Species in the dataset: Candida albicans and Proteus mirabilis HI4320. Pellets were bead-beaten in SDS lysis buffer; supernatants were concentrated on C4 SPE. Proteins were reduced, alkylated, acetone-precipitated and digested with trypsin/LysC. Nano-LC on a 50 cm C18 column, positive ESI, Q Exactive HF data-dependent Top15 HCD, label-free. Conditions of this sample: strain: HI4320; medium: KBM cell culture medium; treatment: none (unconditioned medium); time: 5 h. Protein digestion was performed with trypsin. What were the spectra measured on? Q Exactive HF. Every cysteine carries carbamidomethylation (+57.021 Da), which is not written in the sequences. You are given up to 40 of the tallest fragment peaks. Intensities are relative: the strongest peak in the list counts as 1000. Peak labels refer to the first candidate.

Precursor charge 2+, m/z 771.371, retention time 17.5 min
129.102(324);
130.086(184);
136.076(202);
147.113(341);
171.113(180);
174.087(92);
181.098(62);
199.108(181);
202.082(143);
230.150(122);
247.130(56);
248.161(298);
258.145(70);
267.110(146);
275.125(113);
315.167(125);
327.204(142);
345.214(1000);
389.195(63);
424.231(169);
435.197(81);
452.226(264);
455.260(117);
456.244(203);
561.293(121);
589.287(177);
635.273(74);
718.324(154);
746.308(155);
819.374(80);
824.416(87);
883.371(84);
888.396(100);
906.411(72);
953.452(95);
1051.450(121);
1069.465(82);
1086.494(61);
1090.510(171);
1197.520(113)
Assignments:
m/z 147.113: y1 +K
m/z 248.161: y2 +T
m/z 345.214: y3 +P
m/z 824.416: y7
m/z 953.452: y8 +E
m/z 1090.510: y9 +H
m/z 202.082: b2 +NS
m/z 315.167: b3 +L
m/z 452.226: b4 +H
m/z 589.287: b5 +H
m/z 718.324: b6 +E
m/z 819.374: b7 +T
m/z 906.411: b8 +S
m/z 1069.465: b9 +Y
m/z 1197.520: b10 +Q
m/z 129.102: y1-18
m/z 130.086: y1-17
m/z 230.150: y2-18
m/z 327.204: y3-18
m/z 455.260: y4-18
m/z 456.244: y4-17
m/z 435.197: b4-17
m/z 888.396: b8-18
m/z 1051.450: b9-18
m/z 174.087: a2
m/z 424.231: a4
m/z 561.293: a5
m/z 171.113: int PT-28
m/z 181.098: int PT-18
m/z 199.108: int PT
m/z 247.130: int HH-28
m/z 267.110: int HE
m/z 275.125: int HH
m/z 136.076: immonium Y
Assignment: NSLHHETSYQPTK
Reliability: 0.99
Formula: C66H100N20O23
Share of listed intensity explained: 92%
Protein: DNA primase (dnaG, B4EW59)
Position in protein: 434-446
Precursor neutral mass: 1540.727 Da